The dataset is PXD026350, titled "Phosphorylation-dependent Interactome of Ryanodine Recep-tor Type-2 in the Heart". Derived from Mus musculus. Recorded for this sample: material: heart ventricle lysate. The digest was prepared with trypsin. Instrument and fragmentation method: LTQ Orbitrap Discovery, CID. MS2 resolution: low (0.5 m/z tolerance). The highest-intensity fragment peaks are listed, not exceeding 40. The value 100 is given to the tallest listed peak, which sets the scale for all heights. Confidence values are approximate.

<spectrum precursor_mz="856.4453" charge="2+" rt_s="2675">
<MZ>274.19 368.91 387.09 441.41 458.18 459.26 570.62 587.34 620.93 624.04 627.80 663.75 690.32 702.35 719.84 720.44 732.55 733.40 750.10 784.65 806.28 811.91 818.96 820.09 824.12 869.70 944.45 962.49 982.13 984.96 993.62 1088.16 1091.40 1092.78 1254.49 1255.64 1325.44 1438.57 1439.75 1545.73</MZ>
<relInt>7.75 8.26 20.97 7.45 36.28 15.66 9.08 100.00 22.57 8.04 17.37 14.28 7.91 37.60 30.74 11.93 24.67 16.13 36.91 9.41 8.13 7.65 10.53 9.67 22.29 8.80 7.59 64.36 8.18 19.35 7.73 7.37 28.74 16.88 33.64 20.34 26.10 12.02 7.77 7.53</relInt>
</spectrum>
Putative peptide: (+57.02)-SELAYEIFDKGQVR (90%)
Mods: carbamidomethylation on the N-terminus
Formula: C76H118N20O25
Calculated monoisotopic mass: 1710.8577 Da
Share of listed intensity explained: 68%
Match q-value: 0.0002
Source protein: Myomesin 2 (Myom2, Q14BI5)
Protein positions: 1020-1033
Observed mass: 1710.876 Da
Residues the ladder does not order: E2-L3, I7-F8, K10-R14
Fragment matches:
b3-H2O+	368.91
b3+	387.09
b4+	458.18
y5+	587.34
b5+	620.93
y10++	627.80
y11++	663.75
y6+	702.35
y12++ or b12++	719.84
b6+	750.10
y13++	784.65
y8-H2O+	944.45
y8+	962.49
y9+	1091.40
y10+	1254.49
y10+ M+1	1255.64
y11+	1325.44
y12+ or b12+	1438.57